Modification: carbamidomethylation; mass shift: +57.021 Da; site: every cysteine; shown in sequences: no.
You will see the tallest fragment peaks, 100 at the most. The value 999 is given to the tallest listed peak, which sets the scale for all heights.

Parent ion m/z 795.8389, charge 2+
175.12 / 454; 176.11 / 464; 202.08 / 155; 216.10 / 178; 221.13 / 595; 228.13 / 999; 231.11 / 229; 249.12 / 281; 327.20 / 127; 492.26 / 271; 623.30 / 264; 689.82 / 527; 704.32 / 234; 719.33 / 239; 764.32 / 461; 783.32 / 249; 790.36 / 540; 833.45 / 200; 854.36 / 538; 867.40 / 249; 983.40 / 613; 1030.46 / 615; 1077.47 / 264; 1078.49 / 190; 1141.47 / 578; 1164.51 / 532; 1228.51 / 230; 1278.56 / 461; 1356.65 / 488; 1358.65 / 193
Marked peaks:
175.12 → y1
492.26 → y4
623.30 → y5
783.32 → y6
854.36 → y7
983.40 → y8
1141.47 → y10
1228.51 → y11
249.12 → b2
719.33 → y6-CH4SO
790.36 → y7-CH4SO
1164.51 → y11-CH4SO
231.11 → b2-H2O
221.13 → a2
Putative peptide: FTNSGTEACMGM[+15.9949]LR
Probability: 0.90
Competing matches: FTNSGTEACM[+15.9949]GMLR (prob. 0.05)
Localization is not certain.
Elemental formula: C63H103N19O23S3
Intensity explained: 49%
Backbone bonds with an ion: 9 of 13
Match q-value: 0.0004
Measured neutral mass: 1589.663 Da
Residues the ladder does not order: F1-T2, G5-T6, G11-L13

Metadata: Digestion was done with trypsin. Instrument of acquisition: Q Exactive.